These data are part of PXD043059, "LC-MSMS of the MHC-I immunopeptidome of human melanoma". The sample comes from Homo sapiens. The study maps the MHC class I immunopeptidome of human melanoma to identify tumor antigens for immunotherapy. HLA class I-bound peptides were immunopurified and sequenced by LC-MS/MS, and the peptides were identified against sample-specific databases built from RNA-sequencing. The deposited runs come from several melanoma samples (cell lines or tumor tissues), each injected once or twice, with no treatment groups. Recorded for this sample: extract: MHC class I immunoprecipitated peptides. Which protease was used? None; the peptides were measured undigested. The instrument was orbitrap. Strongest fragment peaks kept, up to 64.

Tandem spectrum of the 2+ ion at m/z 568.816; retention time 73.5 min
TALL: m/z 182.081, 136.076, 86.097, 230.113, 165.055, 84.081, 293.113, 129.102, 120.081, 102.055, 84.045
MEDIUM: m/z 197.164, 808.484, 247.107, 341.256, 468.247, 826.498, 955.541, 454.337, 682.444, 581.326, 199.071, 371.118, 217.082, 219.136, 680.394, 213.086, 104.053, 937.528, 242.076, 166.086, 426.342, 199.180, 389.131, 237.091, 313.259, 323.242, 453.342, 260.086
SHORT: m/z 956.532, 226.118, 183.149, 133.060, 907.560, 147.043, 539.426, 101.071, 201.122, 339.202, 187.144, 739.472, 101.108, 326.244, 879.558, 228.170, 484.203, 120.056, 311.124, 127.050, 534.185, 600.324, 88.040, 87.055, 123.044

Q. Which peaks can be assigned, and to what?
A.
182.081 y1 +Y
311.124 y2 +E
228.170 b2 +KV
341.256 b3 +I
454.337 b4 +L
682.444 b6 +LD
739.472 b7 +G
826.498 b8 +S
955.541 b9 +E
293.113 y2-18
323.242 b3-18
808.484 b8-18
937.528 b9-18
101.108 a1
313.259 a3
426.342 a4
199.071 int. SE-18
217.082 int. SE
242.076 int. DGS-18
260.086 int. DGS
326.244 int. VIL
389.131 int. DGSE
84.045 Imm-E-18
84.081 Imm-K-17
86.097 Imm-L/I
88.040 Imm-D
102.055 Imm-E
136.076 Imm-Y

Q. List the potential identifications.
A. KVILLDGSEY
Reliability: secure, 99%

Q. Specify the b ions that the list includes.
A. b2, b3, b4, b6, b7, b8 and b9.

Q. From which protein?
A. Band 4.1-like protein 3 (EPB41L3, Q9Y2J2), residues 113 to 122.